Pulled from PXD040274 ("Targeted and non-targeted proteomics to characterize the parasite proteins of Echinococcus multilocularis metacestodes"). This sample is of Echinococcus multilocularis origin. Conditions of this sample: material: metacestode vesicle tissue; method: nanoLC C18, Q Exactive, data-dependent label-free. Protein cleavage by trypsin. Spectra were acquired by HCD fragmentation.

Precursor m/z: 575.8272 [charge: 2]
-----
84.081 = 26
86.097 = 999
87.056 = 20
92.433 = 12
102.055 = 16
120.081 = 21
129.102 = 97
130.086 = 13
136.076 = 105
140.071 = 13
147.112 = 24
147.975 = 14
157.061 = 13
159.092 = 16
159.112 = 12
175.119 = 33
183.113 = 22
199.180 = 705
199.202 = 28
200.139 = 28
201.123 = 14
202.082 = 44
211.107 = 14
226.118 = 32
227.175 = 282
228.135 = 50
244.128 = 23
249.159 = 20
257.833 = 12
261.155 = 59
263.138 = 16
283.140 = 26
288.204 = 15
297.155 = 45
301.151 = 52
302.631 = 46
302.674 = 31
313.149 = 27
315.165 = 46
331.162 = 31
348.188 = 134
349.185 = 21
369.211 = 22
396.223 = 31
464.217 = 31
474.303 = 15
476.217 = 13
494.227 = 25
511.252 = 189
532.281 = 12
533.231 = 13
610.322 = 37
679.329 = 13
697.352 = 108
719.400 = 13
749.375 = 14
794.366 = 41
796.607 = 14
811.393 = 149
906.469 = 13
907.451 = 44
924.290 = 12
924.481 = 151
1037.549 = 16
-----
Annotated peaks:
immonium K-NH3	84.081
immonium L/I	86.097
immonium N	87.056
y1-H2O	129.102
y1-NH3	130.086
immonium Y	136.076
y1	147.112
a2	199.180
int. IN-CO	200.139
int. NS	202.082
b2	227.175
int. IN	228.135
y2-NH3	244.128
y2	261.155
int. VY	263.138
int. NSV-H2O	283.140
y5-NH3(2+)	297.155
int. NSV	301.151
int. INS	315.165
y3-NH3	331.162
y3	348.188
y6(2+)	349.185
int. NSVY	464.217
y4-NH3	494.227
y4	511.252
y5	610.322
y6-H2O	679.329
y6	697.352
y7-NH3	794.366
y7	811.393
y8-H2O	906.469
y8-NH3	907.451
y8	924.481
y9	1037.549
Interpretation: LIINSVYSNK, 99%
Modifications: none | Calculated mass: 1149.6394 Da | Precursor mass error: +0.4 ppm | Taxon: Echinococcus multilocularis | Precursor neutral mass: 1149.640 Da | Stretches of unproven order: none